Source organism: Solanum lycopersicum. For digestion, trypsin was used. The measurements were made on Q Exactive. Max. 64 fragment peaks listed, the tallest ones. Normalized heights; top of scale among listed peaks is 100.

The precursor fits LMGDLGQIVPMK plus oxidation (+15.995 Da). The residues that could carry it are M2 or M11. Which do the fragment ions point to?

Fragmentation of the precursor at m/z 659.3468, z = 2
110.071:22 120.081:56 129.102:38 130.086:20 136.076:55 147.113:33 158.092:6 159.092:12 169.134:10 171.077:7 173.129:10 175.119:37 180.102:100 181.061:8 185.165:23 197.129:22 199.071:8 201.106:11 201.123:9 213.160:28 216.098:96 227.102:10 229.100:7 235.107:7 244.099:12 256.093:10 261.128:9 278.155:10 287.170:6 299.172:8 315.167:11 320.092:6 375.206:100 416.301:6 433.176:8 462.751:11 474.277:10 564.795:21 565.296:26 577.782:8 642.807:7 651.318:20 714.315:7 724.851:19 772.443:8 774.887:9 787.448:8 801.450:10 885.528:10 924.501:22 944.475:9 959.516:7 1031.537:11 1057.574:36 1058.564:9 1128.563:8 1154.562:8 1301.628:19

Looking at y_2 at 278.155, y_3 at 375.206 and y_10 at 1057.574, the match is with M2, not with M11. The site turns out to be M2: LM[+15.9949]GDLGQIVPMK.

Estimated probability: 99%
Annotated peaks:
129.102,y_1-H2O
130.086,y_1-NH3
147.113,y_1
197.129,b_2-CH4SO
261.128,b_2
278.155,y_2
299.172,internal LGQ
320.092,internal M[+15.9949]GD
375.206,y_3
433.176,b_4
474.277,y_4
714.315,b_7-NH3
772.443,y_7
885.528,y_8
1057.574,y_10
1154.562,b_11-NH3